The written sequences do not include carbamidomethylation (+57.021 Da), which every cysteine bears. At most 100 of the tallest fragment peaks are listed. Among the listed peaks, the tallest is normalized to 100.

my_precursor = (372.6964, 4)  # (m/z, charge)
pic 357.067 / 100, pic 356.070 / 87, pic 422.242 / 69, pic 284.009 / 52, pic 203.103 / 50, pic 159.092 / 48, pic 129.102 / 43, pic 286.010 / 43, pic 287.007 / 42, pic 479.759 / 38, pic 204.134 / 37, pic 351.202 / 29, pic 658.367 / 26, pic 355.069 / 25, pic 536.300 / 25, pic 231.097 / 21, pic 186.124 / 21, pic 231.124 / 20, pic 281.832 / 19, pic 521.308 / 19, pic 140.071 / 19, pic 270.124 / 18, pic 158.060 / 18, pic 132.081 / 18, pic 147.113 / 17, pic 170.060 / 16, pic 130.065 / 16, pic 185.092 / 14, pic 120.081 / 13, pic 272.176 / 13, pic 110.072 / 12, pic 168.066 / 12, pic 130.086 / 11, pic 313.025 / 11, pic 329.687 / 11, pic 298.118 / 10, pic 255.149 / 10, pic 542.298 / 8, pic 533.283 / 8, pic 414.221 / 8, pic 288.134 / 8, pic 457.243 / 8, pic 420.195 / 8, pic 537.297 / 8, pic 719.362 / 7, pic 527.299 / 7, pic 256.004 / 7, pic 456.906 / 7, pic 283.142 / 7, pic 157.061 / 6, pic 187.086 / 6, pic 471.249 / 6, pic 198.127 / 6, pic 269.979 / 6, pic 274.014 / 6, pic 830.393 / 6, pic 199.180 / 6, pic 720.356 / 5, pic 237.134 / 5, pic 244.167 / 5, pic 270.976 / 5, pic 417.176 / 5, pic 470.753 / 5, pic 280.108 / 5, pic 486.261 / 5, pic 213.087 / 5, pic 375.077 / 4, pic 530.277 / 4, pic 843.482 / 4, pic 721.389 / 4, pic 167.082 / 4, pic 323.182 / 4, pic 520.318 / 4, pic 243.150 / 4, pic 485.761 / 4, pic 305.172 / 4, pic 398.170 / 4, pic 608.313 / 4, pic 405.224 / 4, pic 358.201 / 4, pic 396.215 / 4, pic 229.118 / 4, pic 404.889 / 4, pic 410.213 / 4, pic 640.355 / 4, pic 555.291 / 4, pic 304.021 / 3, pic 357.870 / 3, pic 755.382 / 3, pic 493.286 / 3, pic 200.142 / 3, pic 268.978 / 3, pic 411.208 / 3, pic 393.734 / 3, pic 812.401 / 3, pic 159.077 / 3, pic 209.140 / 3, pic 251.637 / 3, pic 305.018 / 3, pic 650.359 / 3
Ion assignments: H immonium 110.072; F immonium 120.081; y1-H2O+ 129.102; y1-NH3+ 130.086; y1+ 147.113; W immonium 159.092; y2-H2O+ 186.124; a2+ 203.103; y2+ 204.134; b2-H2O+ 213.087; b2+ 231.097; y8+++ 281.832; int. GKH 323.182; y6++ 329.687; y3+ 351.202; y10+++ 357.870; y10+++ iso1 358.201; y7++ 393.734; b3+ 417.176; y4+ 422.242; y9-H2O++ 470.753; y9-NH3++ 471.249; y9++ 479.759; y5+ 521.308; y10-H2O++ 527.299; y10++ 536.300; y6+ 658.367; y8+ 843.482
Putative peptide: TEWLDGKHVAFGK
Posterior probability: 99%
Chemical formula: C69H102N18O19
Share of listed intensity explained: 41%
Order taken from the database: T1-E2

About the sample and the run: Origin (species): Homo sapiens. For digestion, trypsin was used. The data were collected using HCD fragmentation.